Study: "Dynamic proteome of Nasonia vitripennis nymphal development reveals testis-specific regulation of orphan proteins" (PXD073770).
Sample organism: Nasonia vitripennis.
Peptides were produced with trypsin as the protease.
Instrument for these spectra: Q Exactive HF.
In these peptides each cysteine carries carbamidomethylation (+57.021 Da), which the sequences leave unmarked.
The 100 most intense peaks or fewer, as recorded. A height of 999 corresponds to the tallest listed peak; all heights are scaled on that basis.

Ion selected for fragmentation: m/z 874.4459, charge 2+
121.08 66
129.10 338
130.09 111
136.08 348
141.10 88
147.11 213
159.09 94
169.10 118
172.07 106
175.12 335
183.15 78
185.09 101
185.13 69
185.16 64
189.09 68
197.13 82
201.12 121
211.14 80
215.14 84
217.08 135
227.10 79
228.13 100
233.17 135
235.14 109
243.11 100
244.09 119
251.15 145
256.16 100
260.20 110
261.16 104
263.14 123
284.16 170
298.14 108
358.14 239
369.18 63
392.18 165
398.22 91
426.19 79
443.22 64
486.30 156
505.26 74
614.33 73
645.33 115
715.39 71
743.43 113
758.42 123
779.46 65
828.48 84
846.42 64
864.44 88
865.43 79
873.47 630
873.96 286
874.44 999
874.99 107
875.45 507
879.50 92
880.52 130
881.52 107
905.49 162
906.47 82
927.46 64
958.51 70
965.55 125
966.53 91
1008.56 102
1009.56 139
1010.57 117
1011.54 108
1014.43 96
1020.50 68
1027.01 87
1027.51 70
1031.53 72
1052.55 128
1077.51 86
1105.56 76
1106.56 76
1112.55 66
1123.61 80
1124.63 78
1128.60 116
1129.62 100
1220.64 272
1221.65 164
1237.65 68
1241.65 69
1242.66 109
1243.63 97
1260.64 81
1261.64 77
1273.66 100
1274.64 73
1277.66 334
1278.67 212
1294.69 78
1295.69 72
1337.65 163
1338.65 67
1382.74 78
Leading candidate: NGADLGPAFFLNQQQK
Posterior probability: 99%
Could also be: none in contention
PTMs: none | Monoisotopic mass: 1746.8689 Da | Cleavages seen: 10 of 15 | Organism: Nasonia vitripennis | Measured neutral mass: 1746.877 Da | Order taken from the database: N1-G2, P7-A8, N12-Q15
Matched peaks:
  147.11 y1
  645.33 y5
  758.42 y6
  905.49 y7
  1052.55 y8
  1220.64 y10
  1277.66 y11
  172.07 b2
  243.11 b3
  358.14 b4
  129.10 y1-H2O
  130.09 y1-NH3
  1106.56 y9-NH3
  1260.64 y11-NH3
  865.43 precursor-H2O++
  874.44 precursor++
  244.09 int(GAD)
  1221.65 y10 isotope
  1261.64 y11-NH3 isotope
  1278.67 y11 isotope